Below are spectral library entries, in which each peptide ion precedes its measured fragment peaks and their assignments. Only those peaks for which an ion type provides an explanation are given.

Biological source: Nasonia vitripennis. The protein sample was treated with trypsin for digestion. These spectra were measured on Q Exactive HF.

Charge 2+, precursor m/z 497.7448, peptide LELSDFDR
84.045, 3 immonium E-H2O;
86.097, 100 immonium L/I;
102.055, 5 immonium E;
120.081, 19 immonium F;
173.128, 3 internal LS-CO;
175.118, 18 y1;
201.123, 6 internal LS;
215.138, 42 a2;
243.133, 34 b2;
437.212, 10 y3;
552.237, 6 y4;
639.270, 18 y5;
752.354, 37 y6;
881.402, 7 y7
Assignment confidence: confident

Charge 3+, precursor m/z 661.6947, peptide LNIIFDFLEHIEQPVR
175.119, 19 y1;
200.139, 19 a2;
211.108, 22 b2-NH3;
228.134, 100 b2;
233.164, 11 internal IF-CO;
261.159, 5 internal IF;
263.103, 6 internal FD;
341.217, 20 b3;
371.239, 19 y3;
376.187, 13 internal IFD;
410.171, 4 internal FDF;
495.257, 11 y8-H2O(2+);
499.298, 12 y4;
523.253, 4 internal IFDF;
560.810, 5 y9(2+);
628.343, 23 y5;
634.340, 15 y10(2+);
691.853, 12 y11(2+);
741.424, 24 y6;
765.390, 51 y12(2+);
821.931, 21 y13(2+);
822.435, 23 y13(2+) isotope;
878.480, 48 y7;
1007.524, 28 y8;
1120.601, 12 y9;
1382.700, 6 y11
Assignment confidence: confident

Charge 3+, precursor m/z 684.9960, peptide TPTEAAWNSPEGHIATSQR
159.091, 27 immonium W;
171.112, 68 a2;
175.119, 30 y1;
199.107, 68 b2;
231.098, 34 internal TE;
302.132, 25 internal TEA;
429.197, 26 b4;
491.258, 34 y4;
500.239, 25 b5;
548.280, 74 y10(2+);
553.255, 28 b6-H2O;
562.298, 96 y5;
591.798, 44 y11(2+);
648.817, 36 y12(2+);
651.310, 30 y18(3+);
675.377, 73 y6;
733.342, 25 y13-NH3(2+);
741.856, 83 y13(2+);
777.375, 77 y14(2+);
812.889, 70 y15(2+);
869.454, 38 y8;
877.420, 33 y16(2+);
927.941, 39 y17(2+);
1095.551, 100 y10;
1182.584, 38 y11;
1296.623, 29 y12
Assignment confidence: confident

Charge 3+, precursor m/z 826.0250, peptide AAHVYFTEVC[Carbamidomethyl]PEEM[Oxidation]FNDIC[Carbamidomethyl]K
199.107, 18 internal PE-CO;
227.103, 25 internal PE;
280.141, 29 b3;
307.143, 43 y2;
379.208, 38 b4;
542.272, 30 b5;
649.295, 19 y5;
649.772, 65 y10(2+);
689.338, 37 b6;
790.389, 24 b7;
796.368, 29 y6;
901.422, 43 b8-H2O;
919.431, 100 b8;
943.399, 20 y7;
1018.502, 78 b9;
1072.448, 23 y8;
1178.529, 33 b10;
1234.537, 46 y10-CH4SO;
1298.539, 80 y10
Assignment confidence: confident

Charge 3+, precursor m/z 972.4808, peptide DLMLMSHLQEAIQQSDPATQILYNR
227.175, 20 internal IL;
229.117, 9 b2;
257.123, 8 internal QQ;
289.160, 11 y2;
360.156, 9 b3;
452.223, 24 y3;
538.298, 15 y9(2+);
565.307, 23 y4;
599.781, 8 b10(2+);
678.393, 12 y5;
806.449, 12 y6;
863.422, 11 b15(2+);
907.499, 18 y7;
941.455, 13 b8;
978.531, 9 y8;
1069.516, 15 b9;
1075.587, 100 y9;
1190.613, 24 y10;
1198.557, 21 b10;
1269.595, 51 b11;
1277.645, 31 y11;
1382.676, 38 b12;
1405.698, 16 y12;
1510.728, 13 b13;
1533.762, 9 y13;
1840.855, 11 b16
Assignment confidence: confident